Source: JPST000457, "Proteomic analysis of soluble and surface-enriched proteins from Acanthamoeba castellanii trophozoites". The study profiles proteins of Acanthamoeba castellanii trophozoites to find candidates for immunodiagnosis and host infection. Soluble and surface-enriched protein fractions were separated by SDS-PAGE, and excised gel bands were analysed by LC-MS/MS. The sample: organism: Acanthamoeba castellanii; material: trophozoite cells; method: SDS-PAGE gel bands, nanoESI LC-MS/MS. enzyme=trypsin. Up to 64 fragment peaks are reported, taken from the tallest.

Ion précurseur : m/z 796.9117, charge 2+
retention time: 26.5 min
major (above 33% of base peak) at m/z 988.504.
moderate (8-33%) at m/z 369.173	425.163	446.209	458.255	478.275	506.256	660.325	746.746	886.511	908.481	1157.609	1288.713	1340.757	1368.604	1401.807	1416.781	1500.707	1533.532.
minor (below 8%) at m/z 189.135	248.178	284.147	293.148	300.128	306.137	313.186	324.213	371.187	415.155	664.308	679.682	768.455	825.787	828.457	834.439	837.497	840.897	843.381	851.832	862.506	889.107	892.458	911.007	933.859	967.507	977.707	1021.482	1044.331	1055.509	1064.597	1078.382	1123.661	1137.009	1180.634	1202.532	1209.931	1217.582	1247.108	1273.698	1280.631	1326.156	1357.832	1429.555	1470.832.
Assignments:
  189.14 y1
  988.50 y9
  506.26 b5
Best match: TSFGIVPIENSTTGR(me) (prob. 20%); or TSFGIVPIE(me)NSTTGR (prob. 15%)
The site of the modification is ambiguous.